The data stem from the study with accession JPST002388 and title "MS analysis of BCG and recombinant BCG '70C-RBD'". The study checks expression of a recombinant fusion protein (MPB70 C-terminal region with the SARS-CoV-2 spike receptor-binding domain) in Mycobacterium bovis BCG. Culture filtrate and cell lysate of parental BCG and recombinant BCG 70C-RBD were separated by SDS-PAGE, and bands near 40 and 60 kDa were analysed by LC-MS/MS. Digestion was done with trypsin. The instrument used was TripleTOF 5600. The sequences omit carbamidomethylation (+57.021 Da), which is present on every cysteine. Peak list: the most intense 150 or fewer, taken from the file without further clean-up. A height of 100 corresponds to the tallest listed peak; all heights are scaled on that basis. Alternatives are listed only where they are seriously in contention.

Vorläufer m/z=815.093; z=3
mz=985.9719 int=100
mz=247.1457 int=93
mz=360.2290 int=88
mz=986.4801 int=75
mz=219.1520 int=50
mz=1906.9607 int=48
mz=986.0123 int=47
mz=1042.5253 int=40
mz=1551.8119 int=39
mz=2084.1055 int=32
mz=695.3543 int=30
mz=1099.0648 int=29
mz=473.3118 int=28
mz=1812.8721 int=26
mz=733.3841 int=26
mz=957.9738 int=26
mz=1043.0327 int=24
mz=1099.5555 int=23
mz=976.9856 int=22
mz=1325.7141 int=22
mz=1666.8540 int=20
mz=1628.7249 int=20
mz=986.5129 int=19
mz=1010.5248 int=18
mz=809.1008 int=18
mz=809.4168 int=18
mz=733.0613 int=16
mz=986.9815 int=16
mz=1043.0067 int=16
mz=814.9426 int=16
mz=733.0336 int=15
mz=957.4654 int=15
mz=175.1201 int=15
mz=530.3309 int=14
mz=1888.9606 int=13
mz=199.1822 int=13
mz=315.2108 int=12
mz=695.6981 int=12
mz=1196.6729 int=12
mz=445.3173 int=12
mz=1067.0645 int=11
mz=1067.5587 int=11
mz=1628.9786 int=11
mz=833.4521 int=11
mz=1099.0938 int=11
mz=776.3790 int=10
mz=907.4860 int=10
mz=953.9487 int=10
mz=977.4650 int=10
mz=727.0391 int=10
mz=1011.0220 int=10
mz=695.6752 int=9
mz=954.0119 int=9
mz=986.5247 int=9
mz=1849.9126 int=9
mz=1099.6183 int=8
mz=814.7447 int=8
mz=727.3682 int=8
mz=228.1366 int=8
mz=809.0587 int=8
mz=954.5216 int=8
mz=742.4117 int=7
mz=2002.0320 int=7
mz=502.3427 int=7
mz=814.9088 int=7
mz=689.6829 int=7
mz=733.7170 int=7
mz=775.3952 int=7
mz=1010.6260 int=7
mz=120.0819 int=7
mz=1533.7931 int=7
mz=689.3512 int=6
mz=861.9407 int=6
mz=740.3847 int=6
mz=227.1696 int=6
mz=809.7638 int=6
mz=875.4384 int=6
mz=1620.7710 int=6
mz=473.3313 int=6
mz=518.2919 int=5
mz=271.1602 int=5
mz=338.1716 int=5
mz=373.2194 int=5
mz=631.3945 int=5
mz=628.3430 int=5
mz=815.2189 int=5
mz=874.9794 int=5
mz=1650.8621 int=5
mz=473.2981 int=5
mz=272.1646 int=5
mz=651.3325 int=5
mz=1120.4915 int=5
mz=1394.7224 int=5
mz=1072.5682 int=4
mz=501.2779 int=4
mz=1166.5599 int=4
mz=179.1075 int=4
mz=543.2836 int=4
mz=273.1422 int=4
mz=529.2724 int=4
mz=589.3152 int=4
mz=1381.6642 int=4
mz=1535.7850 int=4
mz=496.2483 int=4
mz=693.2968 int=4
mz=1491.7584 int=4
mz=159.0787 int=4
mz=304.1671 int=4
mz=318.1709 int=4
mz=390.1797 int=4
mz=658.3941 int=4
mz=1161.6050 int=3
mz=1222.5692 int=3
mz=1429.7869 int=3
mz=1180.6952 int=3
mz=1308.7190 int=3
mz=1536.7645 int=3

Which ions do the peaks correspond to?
[(175.1201, "y1 +R"), (1010.6260, "y8"), (1196.6729, "y10 +GE"), (1325.7141, "y11 +E"), (1551.8119, "y13 +PE"), (776.3790, "y13^2"), (833.4521, "y14^2 +N"), (1812.8721, "y15 +M[Oxidation]"), (957.4654, "y16^2 +T"), (985.9719, "y17^2 +G"), (2084.1055, "y18 +I"), (1042.5253, "y18^2"), (695.3543, "y18^3"), (1099.0648, "y19^2 +L"), (247.1457, "b2 +FV"), (360.2290, "b3 +L"), (473.3118, "b4 +I"), (530.3309, "b5 +G"), (631.3945, "b6 +T"), (1308.7190, "y11-NH3"), (1533.7931, "y13-H2O"), (1906.9607, "y17-CH4SO"), (976.9856, "y17-H2O^2"), (977.4650, "y17-NH3^2"), (1010.5248, "y18-CH4SO^2"), (1067.0645, "y19-CH4SO^2"), (875.4384, "b8-NH3"), (219.1520, "a2"), (445.3173, "a4"), (502.3427, "a5"), (809.1008, "parent-H2O^3"), (809.4168, "parent-NH3^3"), (159.0787, "internal GT"), (272.1646, "internal IGT"), (120.0819, "F immonium"), (695.6981, "y18^3 isotope"), (809.7638, "parent-NH3^3 isotope"), (957.9738, "y16^2 isotope"), (986.4801, "y17^2 isotope"), (986.9815, "y17^2 2nd isotope"), (1011.0220, "y18-CH4SO^2 isotope"), (1043.0327, "y18^2 isotope"), (1067.5587, "y19-CH4SO^2 isotope"), (1099.5555, "y19^2 isotope")]

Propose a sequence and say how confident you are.
FVLIGTM[Oxidation]NPEEGELRPQLLDR
Match confidence: 99%